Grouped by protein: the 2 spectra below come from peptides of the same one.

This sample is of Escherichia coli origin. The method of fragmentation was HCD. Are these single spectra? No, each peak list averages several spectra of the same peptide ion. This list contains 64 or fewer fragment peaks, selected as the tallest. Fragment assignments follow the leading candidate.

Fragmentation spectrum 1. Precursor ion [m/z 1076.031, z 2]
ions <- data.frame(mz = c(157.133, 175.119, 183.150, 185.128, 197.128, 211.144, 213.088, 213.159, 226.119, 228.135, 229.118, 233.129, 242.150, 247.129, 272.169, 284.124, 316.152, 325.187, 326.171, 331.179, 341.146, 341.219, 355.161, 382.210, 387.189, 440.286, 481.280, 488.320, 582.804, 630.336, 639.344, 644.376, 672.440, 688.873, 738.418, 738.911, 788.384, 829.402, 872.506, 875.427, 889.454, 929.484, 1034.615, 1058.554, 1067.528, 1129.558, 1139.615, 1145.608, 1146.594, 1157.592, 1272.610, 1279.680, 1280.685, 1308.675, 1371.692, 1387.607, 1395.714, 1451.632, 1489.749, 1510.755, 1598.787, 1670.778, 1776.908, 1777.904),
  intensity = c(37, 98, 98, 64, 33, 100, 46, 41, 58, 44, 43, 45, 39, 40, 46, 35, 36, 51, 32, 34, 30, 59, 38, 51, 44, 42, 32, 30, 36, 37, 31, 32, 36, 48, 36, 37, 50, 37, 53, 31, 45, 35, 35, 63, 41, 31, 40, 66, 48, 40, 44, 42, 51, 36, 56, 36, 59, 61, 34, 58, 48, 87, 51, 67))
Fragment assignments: 175.119 = y1 +R; 488.320 = y4 +SLL; 672.440 = y6 +AI; 872.506 = y8 +AE; 1308.675 = y11 +YSW; 1395.714 = y12 +S; 1510.755 = y13 +D; 1670.778 = y14 +C(cam); 211.144 = b2 +PL; 325.187 = b3 +N; 382.210 = b4 +G; 481.280 = b5 +V; 183.150 = a2; 1067.528 = p-NH3++
Putative IDs:
1. PLNGVC(cam)DSYSWAEAISLLR - 99%

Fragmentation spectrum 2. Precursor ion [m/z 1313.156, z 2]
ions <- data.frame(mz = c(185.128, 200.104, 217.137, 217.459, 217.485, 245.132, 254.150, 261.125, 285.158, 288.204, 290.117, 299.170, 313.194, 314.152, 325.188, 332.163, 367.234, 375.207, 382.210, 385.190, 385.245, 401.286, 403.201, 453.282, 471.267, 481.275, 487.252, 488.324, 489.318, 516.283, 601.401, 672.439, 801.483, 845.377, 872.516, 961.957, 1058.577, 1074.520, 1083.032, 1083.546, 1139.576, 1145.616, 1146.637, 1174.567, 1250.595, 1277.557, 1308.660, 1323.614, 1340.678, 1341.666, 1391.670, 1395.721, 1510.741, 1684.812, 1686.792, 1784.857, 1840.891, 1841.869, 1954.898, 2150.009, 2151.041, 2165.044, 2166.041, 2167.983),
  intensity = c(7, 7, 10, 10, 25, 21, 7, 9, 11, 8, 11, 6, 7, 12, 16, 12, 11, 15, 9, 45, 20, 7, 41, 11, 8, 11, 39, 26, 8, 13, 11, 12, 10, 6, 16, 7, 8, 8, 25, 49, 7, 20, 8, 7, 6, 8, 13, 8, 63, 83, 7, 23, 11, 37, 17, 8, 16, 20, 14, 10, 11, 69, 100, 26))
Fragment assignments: 288.204 = y2 +LR; 401.286 = y3 +L; 488.324 = y4 +S; 601.401 = y5 +I; 672.439 = y6 +A; 801.483 = y7 +E; 872.516 = y8 +A; 1058.577 = y9 +W; 1145.616 = y10 +S; 1308.660 = y11 +Y; 1395.721 = y12 +S; 1510.741 = y13 +D; 245.132 = b2 +LM; 332.163 = b3 +S; 403.201 = b4 +A; 516.283 = b5 +I; 314.152 = b3-H2O; 385.190 = b4-H2O; 217.137 = a2; 375.207 = a4; 285.158 = internal LNG; 290.117 = internal MSA; 325.188 = internal PLN; 382.210 = internal PLNG; 385.245 = internal AISL; 481.275 = internal PLNGV; 1146.637 = y10 isotope
Putative IDs:
1. LMSAIPLNGVC(ox)DSYSWAEAISLLR - 99%

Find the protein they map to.
Uridylate kinase (pyrH, P0A7E9).

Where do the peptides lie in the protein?
LMSAIPLNGVCDSYSWAEAISLLR (104-127), PLNGVCDSYSWAEAISLLR (109-127).

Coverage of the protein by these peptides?
The peptides cover 24 of the 241 residues, i.e. 10%.